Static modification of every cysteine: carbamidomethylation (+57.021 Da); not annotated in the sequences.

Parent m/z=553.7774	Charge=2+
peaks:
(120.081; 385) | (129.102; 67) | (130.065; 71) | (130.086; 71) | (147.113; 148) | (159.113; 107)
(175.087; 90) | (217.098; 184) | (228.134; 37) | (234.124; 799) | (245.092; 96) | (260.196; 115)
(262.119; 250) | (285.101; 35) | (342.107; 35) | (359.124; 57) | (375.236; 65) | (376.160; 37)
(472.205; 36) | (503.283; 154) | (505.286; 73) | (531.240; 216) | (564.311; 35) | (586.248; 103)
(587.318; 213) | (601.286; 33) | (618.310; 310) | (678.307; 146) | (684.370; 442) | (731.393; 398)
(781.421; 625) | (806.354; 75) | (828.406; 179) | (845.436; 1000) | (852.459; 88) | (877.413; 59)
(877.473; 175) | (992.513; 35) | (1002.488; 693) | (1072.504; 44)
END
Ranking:
#1 NFNLDNELK: very high, 99%
Formula: C48H75N13O17; Theoretical neutral mass: 1105.5404 Da; Precursor mass error: -0.1 ppm; Bond coverage: 7 of 8; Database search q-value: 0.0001; Protein: Inositol hexakisphosphate and diphosphoinositol-pentakisphosphate kinase (LOC113491732, A0A7E5V8R7); Location: 1401-1409; Organism: Trichoplusia ni; Order not fixed by the main ion series: N6-E7
Ions assigned: 845.436 is y7, 234.124 is a2, 731.393 is y6, 120.081 is immonium F, 618.310 is y5, 262.119 is b2, 828.406 is y7-NH3, 503.283 is y4, 147.113 is y1, 260.196 is y2, 245.092 is b2-NH3, 130.086 is y1-NH3, 129.102 is y1-H2O, 228.134 is NL internal, 376.160 is b3, 472.205 is LDNE internal, 992.513 is y8, 601.286 is y5-NH3

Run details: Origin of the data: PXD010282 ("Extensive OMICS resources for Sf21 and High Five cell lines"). Organisms in this study: Spodoptera frugiperda and Trichoplusia ni. Sample conditions: strain: High Five; material: cells; extract: tryptic peptides, high pH reversed-phase prefractionated; method: MaxQuant Andromeda peak list, HCD FTMS. The peptides result from digestion with trypsin. These are deconvoluted peaks, so an ion of higher charge, the precursor included, can appear at its 1+ m/z.